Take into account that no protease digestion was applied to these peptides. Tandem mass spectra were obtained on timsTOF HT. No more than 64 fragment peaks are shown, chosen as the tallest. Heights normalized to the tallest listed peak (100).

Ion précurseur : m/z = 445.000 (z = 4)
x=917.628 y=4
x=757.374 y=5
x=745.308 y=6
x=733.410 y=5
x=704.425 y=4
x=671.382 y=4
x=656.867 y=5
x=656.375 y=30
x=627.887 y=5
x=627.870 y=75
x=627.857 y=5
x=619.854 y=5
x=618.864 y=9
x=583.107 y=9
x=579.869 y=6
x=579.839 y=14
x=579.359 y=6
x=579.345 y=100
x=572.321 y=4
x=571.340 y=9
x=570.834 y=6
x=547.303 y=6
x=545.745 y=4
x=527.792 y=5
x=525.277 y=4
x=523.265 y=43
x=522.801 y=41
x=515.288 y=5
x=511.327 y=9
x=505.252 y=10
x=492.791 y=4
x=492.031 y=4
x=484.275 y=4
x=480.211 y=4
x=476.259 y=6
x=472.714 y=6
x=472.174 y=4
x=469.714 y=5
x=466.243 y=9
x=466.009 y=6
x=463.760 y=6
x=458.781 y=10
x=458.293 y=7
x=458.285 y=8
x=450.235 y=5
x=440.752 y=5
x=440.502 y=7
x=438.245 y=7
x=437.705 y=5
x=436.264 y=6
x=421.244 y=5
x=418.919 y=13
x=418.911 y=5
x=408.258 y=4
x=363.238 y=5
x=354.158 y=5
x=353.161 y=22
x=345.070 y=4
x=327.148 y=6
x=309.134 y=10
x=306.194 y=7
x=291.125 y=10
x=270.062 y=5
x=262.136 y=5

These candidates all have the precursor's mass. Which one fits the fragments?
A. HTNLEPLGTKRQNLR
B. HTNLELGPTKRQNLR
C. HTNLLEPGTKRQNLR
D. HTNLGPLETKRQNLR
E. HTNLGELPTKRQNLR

The peptide is HTNLGPLETKRQNLR (D). Matched b and y ions by option: 5 for A, 5 for B, 5 for C, 12 for D and 9 for E.

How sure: 99%
Matched peaks: 262.136 [b5^2+] | 353.161 [b3] | 418.911 [y10^3+] | 438.245 [a4] | 440.502 [precursor-H2O^4+] | 440.752 [precursor-NH3^4+] | 458.285 [y7^2+] | 466.243 [b4] | 505.252 [b5-H2O] | 522.801 [y8^2+] | 523.265 [b5] | 547.303 [y14^3+] | 570.834 [y9-NH3^2+] | 571.340 [y9-NH3^2+ isotope] | 579.345 [y9^2+] | 618.864 [y10-H2O^2+] | 627.870 [y10^2+] | 656.375 [y11^2+] | 733.410 [b7]